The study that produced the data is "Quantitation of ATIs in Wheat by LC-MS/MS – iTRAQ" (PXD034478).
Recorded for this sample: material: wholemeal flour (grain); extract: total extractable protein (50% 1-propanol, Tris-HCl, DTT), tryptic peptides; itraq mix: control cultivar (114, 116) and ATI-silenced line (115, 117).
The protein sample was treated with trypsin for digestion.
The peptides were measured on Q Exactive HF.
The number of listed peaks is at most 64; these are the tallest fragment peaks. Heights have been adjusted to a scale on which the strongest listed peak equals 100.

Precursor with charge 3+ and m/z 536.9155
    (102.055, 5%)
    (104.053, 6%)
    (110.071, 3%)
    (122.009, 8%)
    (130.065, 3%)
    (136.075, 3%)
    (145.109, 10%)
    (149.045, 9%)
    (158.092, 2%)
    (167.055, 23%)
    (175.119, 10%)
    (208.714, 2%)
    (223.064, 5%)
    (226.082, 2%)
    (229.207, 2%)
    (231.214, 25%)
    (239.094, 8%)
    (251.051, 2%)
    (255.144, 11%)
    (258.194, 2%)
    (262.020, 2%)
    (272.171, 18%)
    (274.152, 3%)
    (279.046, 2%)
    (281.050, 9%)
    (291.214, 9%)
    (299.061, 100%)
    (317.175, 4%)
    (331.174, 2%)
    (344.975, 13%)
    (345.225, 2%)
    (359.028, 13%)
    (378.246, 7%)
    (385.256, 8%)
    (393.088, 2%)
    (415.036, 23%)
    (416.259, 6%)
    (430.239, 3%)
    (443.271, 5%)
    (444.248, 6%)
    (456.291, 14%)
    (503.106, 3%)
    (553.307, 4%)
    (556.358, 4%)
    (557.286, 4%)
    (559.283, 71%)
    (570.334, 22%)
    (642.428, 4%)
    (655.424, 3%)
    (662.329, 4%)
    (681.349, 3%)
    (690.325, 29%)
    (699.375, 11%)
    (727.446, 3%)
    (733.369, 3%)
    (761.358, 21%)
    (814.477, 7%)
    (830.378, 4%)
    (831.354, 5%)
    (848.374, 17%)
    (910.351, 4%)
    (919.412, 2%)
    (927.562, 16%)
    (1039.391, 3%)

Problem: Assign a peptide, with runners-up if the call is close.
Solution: [iTRAQ4plex]-EGLN[Deamidated]MAC[Methylthio]ENALPR
Match confidence: confident
Alternatives: none close

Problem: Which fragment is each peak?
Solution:
- 102.055: imm. E
- 104.053: imm. M
- 145.109: tag ion
- 158.092: y1-NH3
- 175.119: y1
- 251.051: C[Methylthio]E-CO internal
- 255.144: y2-NH3
- 272.171: y2
- 274.152: b1
- 279.046: C[Methylthio]E internal
- 331.174: b2
- 385.256: y3
- 393.088: C[Methylthio]EN internal
- 416.259: a3
- 456.291: y4
- 553.307: y5-NH3
- 559.283: b4
- 570.334: y5
- 662.329: a5
- 690.325: b5
- 699.375: y6
- 733.369: a6
- 761.358: b6
- 831.354: y7-NH3
- 848.374: y7
- 910.351: b7
- 919.412: y8
- 1039.391: b8

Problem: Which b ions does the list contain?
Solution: b1, b2, b4, b5, b6, b7 and b8.

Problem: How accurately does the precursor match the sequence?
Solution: The m/z calculates to 536.9149, so the error is +1.2 ppm.